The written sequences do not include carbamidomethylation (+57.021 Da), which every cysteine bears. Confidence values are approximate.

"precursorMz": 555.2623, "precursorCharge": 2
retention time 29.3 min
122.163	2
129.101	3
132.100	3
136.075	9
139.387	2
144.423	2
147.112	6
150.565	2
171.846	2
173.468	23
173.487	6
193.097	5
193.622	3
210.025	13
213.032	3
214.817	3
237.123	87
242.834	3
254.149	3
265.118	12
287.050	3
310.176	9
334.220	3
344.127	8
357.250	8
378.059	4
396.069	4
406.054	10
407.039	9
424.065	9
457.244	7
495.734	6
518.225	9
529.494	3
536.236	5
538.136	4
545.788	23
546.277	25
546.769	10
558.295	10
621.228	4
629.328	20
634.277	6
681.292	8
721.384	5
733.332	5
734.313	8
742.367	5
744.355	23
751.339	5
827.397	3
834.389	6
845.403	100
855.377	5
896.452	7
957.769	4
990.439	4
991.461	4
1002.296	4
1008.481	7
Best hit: TYTDATFYK
Estimated confidence: 0.99
Bonds covered: 7 of 8; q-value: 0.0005; Source protein: Thioredoxin (trx1, B6K874); Neutral mass: 1108.510 Da; Residues the ladder does not order: T1-Y2
Ions assigned:
122.163	2 ?
129.101	3 y1-H2O
132.100	3 ?
136.075	9 imm Y
139.387	2 ?
144.423	2 ?
147.112	6 y1
150.565	2 ?
171.846	2 ?
173.468	23 ?
173.487	6 ?
193.097	5 ?
193.622	3 ?
210.025	13 ?
213.032	3 ?
214.817	3 ?
237.123	87 a2
242.834	3 ?
254.149	3 ?
265.118	12 b2
287.050	3 ?
310.176	9 y2
334.220	3 ?
344.127	8 ?
357.250	8 ?
378.059	4 ?
396.069	4 ?
406.054	10 ?
407.039	9 ?
424.065	9 ?
457.244	7 y3
495.734	6 y8-H2O++
518.225	9 ?
529.494	3 ?
536.236	5 ?
538.136	4 ?
545.788	23 ?
546.277	25 ?
546.769	10 ?
558.295	10 y4
621.228	4 ?
629.328	20 y5
634.277	6 ?
681.292	8 ?
721.384	5 ?
733.332	5 ?
734.313	8 ?
742.367	5 ?
744.355	23 y6
751.339	5 ?
827.397	3 y7-H2O
834.389	6 ?
845.403	100 y7
855.377	5 ?
896.452	7 ?
957.769	4 ?
990.439	4 ?
991.461	4 ?
1002.296	4 ?
1008.481	7 ?

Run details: Sample organism: Schizosaccharomyces japonicus. Sample conditions: material: vegetative cells; genotype: Pab2-TurboID fusion; treatment: bait: Pab2-TurboID proximity labeling; extract: streptavidin enrichment of biotinylated proteins. The digestion used trypsin. Note that the data were acquired on Orbitrap Fusion with HCD fragmentation.